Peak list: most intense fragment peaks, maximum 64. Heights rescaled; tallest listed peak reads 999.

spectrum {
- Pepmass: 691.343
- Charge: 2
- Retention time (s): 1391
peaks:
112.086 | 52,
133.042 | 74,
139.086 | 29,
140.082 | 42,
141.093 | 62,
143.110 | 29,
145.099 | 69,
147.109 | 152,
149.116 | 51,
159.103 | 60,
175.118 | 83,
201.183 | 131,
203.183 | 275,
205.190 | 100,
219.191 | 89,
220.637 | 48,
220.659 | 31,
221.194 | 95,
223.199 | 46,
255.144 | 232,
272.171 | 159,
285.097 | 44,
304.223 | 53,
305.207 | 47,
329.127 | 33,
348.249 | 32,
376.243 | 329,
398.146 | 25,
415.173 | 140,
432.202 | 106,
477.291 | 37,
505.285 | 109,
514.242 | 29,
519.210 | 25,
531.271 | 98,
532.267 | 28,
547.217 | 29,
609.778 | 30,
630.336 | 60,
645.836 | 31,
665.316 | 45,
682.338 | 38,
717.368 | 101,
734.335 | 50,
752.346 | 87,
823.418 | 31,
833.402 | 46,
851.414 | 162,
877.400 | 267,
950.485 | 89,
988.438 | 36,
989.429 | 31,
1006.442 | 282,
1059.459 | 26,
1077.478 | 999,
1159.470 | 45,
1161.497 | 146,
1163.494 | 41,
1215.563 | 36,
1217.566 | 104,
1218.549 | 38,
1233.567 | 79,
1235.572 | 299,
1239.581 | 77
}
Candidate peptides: {"[+304.2054]-AEC[+57.0215]SVVC[+57.0215]PR": 0.99}
PTMs: an iTRAQ 8-plex tag on the N-terminus, carbamidomethylation on C3 and carbamidomethylation on C7
Elemental formula: C49[13C]7H96N17[15N]O18S2
Calculated mass: 1380.6797 Da
Backbone bonds with an ion: 8 of 8
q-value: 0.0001
Precursor neutral mass: 1380.671 Da
Specificity: one end was not made by the enzyme
Interpreted peaks:
- b1, 376.243
- y8, 1006.442
- y7, 877.400
- y2-NH3, 255.144
- b5, 851.414
- y2, 272.171
- y3-NH3, 415.173
- b2, 505.285
- y3, 432.202
- y6, 717.368
- y4, 531.271
- b6, 950.485
- b4, 752.346
- y1, 175.118
- imm C(cam), 133.042
- y5, 630.336
- imm R-NH3, 112.086
- b4-H2O, 734.335
- b5-H2O, 833.402
- b3, 665.316
- precursor-H2O 2+, 682.338
- a2, 477.291
- y8-H2O, 988.438
- a1, 348.249
- y8-NH3, 989.429
- y4-NH3, 514.242

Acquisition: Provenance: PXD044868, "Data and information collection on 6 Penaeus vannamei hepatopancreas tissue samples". Material from Penaeus vannamei was analysed. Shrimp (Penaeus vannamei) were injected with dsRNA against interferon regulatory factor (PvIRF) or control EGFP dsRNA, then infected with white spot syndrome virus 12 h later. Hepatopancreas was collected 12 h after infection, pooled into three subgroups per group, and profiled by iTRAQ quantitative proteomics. Recorded for this sample: material: hepatopancreas; treatment: white spot syndrome virus infection; time: 12 h post infection. The protein sample was treated with trypsin for digestion. The measurements were made on Q Exactive HF.